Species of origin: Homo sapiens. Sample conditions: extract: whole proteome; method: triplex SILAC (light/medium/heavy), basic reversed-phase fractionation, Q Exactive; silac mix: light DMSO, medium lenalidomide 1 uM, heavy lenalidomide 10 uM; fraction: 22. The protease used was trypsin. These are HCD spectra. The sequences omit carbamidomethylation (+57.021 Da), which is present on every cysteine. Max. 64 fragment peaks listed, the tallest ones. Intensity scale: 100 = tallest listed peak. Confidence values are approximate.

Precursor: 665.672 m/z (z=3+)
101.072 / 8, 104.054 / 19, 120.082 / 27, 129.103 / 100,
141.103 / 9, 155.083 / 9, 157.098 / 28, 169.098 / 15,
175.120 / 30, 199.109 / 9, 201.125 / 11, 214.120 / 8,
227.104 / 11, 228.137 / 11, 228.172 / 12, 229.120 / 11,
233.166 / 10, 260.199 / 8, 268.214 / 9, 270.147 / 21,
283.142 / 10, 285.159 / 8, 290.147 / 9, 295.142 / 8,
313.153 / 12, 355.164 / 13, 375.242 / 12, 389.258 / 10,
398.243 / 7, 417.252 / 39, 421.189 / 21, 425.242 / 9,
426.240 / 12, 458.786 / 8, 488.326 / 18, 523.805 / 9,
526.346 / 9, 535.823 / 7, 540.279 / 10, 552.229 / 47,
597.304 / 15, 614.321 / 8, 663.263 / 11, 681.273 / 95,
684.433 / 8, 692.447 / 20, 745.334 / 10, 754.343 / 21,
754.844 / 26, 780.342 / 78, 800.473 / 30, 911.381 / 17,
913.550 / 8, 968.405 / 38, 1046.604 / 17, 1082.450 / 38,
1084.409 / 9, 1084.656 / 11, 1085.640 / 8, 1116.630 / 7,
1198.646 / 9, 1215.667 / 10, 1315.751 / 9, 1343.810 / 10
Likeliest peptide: VKFIPGSALNGMVEMMDR (0.99)
PTMs: none | Monoisotopic mass: 1993.9788 Da | Bonds covered: 13 of 17 | Source protein: Isoleucine--tRNA ligase, mitochondrial (IARS2, Q9NSE4) | Position in protein: 499-516 | Taxon: Homo sapiens | Neutral mass: 1993.994 Da | Order not fixed by the main ion series: V1-K2, P5-A8
Fragment annotation:
| m/z | ion |
|---|---|
| 104.054 | imm. M |
| 120.082 | imm. F |
| 155.083 | int PG |
| 175.120 | y1+ |
| 201.125 | int VE-CO |
| 228.137 | int LN |
| 228.172 | b2+ |
| 229.120 | int VE |
| 285.159 | int LNG |
| 290.147 | y2+ |
| 313.153 | int PGSA |
| 375.242 | b3+ |
| 389.258 | int KFI |
| 421.189 | y3+ |
| 426.240 | int PGSAL |
| 488.326 | b4+ |
| 540.279 | int PGSALN |
| 552.229 | y4+ |
| 663.263 | y5-H2O+ |
| 681.273 | y5+ |
| 745.334 | y14-H2O++ |
| 754.343 | y14++ |
| 754.844 | y14++ isotope |
| 780.342 | y6+ |
| 800.473 | b8+ |
| 911.381 | y7+ |
| 913.550 | b9+ |
| 968.405 | y8+ |
| 1082.450 | y9+ |
| 1198.646 | b12-NH3+ |
| 1215.667 | b12+ |